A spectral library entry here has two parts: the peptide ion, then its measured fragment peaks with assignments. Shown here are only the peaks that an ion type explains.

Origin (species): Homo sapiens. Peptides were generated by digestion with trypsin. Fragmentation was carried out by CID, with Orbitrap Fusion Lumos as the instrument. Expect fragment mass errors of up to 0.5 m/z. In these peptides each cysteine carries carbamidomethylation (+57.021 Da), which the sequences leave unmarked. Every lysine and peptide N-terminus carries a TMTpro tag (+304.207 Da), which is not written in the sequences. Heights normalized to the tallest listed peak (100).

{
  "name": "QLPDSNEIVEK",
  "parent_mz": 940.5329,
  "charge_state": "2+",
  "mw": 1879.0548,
  "peakList": [[433.29,25,"b_1"],[451.29,21,"y_1"],[546.37,29,"b_2"],[580.41,21,"y_2"],[679.49,23,"y_3"],[758.45,47,"b_4"],[792.49,12,"y_4"],[921.61,10,"y_5"],[1088.59,16,"b_7"],[1089.54,10,"b_7 isotope"],[1122.67,56,"y_7"],[1201.65,28,"b_8"],[1300.64,22,"b_9"],[1334.73,100,"y_9"],[1335.72,33,"y_9 isotope"],[1429.69,30,"b_10"],[1447.77,24,"y_10"]]
}
Confidence: confident

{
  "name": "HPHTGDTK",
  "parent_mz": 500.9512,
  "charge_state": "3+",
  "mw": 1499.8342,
  "peakList": [[338.75,13,"b_3²⁺"],[380.20,6,"b_4-H2O²⁺"],[442.26,30,"b_1"],[451.44,13,"y_1"],[475.15,23,"b_6²⁺"],[495.05,100,"p-H2O³⁺"],[521.30,13,"b_2-H2O or y_7-H2O²⁺"],[530.31,25,"y_7²⁺"],[552.38,12,"y_2"],[724.37,10,"y_4"],[825.50,10,"y_5"]]
}
Confidence: confident